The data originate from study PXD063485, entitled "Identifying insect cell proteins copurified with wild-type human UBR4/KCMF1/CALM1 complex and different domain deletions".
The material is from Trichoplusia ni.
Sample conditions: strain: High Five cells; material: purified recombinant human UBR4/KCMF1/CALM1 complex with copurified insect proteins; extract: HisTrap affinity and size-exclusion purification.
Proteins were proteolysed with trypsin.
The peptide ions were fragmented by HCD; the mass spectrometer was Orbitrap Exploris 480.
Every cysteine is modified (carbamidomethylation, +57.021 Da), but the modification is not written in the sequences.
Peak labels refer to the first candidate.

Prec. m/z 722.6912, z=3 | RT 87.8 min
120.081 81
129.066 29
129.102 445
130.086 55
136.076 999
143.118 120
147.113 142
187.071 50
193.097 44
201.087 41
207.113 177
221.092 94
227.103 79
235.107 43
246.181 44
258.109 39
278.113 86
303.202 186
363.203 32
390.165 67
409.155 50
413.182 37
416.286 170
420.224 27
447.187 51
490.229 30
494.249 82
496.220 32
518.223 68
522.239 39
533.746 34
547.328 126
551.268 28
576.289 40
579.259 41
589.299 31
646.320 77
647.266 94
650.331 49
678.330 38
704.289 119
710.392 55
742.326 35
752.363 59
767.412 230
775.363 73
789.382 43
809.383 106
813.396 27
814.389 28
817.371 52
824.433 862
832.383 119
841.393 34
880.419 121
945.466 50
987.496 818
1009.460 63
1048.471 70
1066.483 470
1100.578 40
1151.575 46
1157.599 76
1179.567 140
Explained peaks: 147.113 y1 +K; 246.181 y2 +V; 303.202 y3 +G; 416.286 y4 +L; 547.328 y5 +M; 710.392 y6 +Y; 767.412 y7 +G; 824.433 y8 +G; 987.496 y9 +Y; 494.249 y9^2; 1100.578 y10 +I; 1157.599 y11 +G; 789.382 y15^2; 235.107 b2 +SF; 363.203 b3 +K; 589.299 b5 +PE; 752.363 b6 +Y; 809.383 b7 +G; 880.419 b8 +A; 1009.460 b9 +E; 1066.483 b10 +G; 533.746 b10^2; 1179.567 b11 +I; 129.102 y1-H2O; 130.086 y1-NH3; 1048.471 b10-H2O; 207.113 a2; 1151.575 a11; 129.066 internal GA; 187.071 internal EG; 193.097 internal YG-CO; 201.087 internal AE; 221.092 internal YG; 227.103 internal PE; 258.109 internal GAE; 278.113 internal YGG; 390.165 internal PEY; 409.155 internal GGYM; 447.187 internal PEYG; 518.223 internal PEYGA; 647.266 internal PEYGAE; 120.081 imm(F); 136.076 imm(Y)
Putative IDs:
- SFKPEYGAEGIYGGYMLGVK | firm, 99%
Elemental formula: C101H148N22O29S
Calculated mass: 2165.0503 Da
Precursor mass error: +0.7 ppm
Explained intensity: 86%
Bonds covered: 17 of 19
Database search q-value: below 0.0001
Neutral mass: 2165.052 Da